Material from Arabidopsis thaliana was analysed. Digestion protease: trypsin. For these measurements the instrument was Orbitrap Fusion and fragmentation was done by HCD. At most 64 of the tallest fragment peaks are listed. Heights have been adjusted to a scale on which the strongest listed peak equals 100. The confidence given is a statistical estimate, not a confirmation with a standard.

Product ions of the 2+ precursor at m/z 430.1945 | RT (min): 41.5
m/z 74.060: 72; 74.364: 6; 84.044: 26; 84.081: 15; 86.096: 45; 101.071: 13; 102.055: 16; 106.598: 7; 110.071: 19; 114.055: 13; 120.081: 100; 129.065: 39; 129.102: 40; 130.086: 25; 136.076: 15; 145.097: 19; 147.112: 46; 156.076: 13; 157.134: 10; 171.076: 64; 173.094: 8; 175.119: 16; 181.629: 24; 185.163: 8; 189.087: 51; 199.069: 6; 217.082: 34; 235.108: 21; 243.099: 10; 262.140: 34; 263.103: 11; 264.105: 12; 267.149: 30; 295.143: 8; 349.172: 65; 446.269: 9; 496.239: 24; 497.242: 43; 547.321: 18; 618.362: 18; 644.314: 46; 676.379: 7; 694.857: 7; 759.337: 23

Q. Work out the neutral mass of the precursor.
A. 858.374 Da, the result of (m/z minus 1.00728) times 2.

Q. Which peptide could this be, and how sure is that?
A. TDFFSDK
Probability: 0.95

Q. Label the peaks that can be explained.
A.
mz,ion
147.11,y1 +K
262.14,y2 +D
349.17,y3 +S
496.24,y4 +F
217.08,b2 +TD
129.10,y1-H2O
130.09,y1-NH3
199.07,b2-H2O
74.06,a1
189.09,a2
235.11,internal FS
263.10,internal DF
267.15,internal FF-CO
295.14,internal FF
84.08,imm K-NH3
120.08,imm F